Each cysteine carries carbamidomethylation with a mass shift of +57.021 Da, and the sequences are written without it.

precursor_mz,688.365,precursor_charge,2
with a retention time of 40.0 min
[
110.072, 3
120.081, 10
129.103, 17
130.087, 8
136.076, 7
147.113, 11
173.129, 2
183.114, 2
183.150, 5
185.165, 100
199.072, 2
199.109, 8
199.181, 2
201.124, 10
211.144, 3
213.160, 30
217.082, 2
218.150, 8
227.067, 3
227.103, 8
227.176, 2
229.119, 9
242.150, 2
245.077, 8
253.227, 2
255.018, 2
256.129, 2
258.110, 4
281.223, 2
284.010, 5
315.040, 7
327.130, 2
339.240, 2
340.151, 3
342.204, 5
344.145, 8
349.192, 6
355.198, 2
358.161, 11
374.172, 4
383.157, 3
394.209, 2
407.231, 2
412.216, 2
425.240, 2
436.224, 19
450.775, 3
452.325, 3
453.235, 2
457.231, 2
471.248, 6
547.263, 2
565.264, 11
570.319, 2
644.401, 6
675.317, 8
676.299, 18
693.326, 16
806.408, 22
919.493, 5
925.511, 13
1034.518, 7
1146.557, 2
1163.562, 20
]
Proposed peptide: LVEDLIQESMAK (confidence 0.90)
Modifications: none
Theoretical neutral mass: 1374.7065 Da
Intensity explained: 77%
Backbone bonds with an ion: 10 of 11
Taxon: Homo sapiens
Precursor neutral mass: 1374.715 Da
Residues whose order the peaks leave open: L1-V2
Assignments: 185.165 (a(2)) | 213.160 (b(2)) | 806.408 (y(7)) | 1163.562 (y(10)) | 436.224 (y(4)) | 676.299 (y(6)-NH3) | 129.103 (y(1)-H2O) | 693.326 (y(6)) | 565.264 (y(5)) | 358.161 (int EDL) | 147.113 (y(1)) | 201.124 (y(2)-NH3) | 229.119 (int VE) | 130.087 (y(1)-NH3) | 218.150 (y(2)) | 675.317 (y(6)-H2O) | 245.077 (int ED) | 344.145 (int VED) | 1034.518 (y(9)) | 349.192 (y(3)) | 471.248 (int EDLI) | 919.493 (y(8)) | 342.204 (b(3)) | 258.110 (int QE) | 227.067 (int ED-H2O) | 340.151 (int EDL-H2O) | 570.319 (b(5)) | 457.231 (b(4)) | 199.072 (int ES-H2O) | 242.150 (int IQ) | 227.176 (int LI) | 217.082 (int ES) | 199.181 (int LI-CO)

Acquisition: Sample species: Homo sapiens. The proteins underwent trypsin digestion. How were the ions fragmented? By HCD.